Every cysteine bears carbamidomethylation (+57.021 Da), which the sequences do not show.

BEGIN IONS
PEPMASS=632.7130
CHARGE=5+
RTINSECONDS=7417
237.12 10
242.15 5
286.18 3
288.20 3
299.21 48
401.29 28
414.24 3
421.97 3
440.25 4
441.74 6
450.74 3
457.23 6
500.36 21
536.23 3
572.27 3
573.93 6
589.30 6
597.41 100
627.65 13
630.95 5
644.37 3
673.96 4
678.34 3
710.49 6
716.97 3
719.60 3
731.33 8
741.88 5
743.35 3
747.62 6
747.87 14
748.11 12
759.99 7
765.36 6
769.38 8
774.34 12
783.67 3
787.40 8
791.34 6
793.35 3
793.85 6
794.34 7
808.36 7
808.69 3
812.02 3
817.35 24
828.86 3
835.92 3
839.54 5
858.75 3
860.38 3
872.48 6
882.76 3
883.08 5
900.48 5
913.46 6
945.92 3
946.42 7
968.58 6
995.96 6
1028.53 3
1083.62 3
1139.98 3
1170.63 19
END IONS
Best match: TALTQAHCEACRADAPHVSDEELPVLLR [0.99]
Modifications: only the fixed ones; Calculated monoisotopic mass: 3158.5237 Da; Precursor mass error: +1.5 ppm; Protein: Pterin-4-alpha-carbinolamine dehydratase (phhB, P43335); Protein positions: 2-29; Protein's organism: Pseudomonas aeruginosa; Order not fixed by the main ion series: T1-L3, T4-A6, H7-D14, P16-H17, S19-D20, L27-R28
Peak labels:
| m/z | ion |
|---|---|
| 286.18 | b(3) |
| 288.20 | y(2) |
| 299.21 | y(5) 2+ |
| 401.29 | y(3) |
| 500.36 | y(4) |
| 597.41 | y(5) |
| 630.95 | b(17) 3+ |
| 710.49 | y(6) |
| 731.33 | b(20) 3+ |
| 774.34 | b(21) 3+ |
| 793.35 | b(14) 2+ |
| 793.85 | b(14) 2+ isotope |
| 817.35 | b(22) 3+ |
| 828.86 | b(15) 2+ |
| 839.54 | y(7) |
| 858.75 | y(22) 3+ |
| 945.92 | b(17) 2+ |
| 946.42 | b(17) 2+ isotope |
| 968.58 | y(8) |
| 1170.63 | y(10) |

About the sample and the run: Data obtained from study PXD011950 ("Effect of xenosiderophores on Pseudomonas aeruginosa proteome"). The biological source of the sample is Pseudomonas aeruginosa PAO1. The protease here was trypsin. Analysis was carried out on Q Exactive.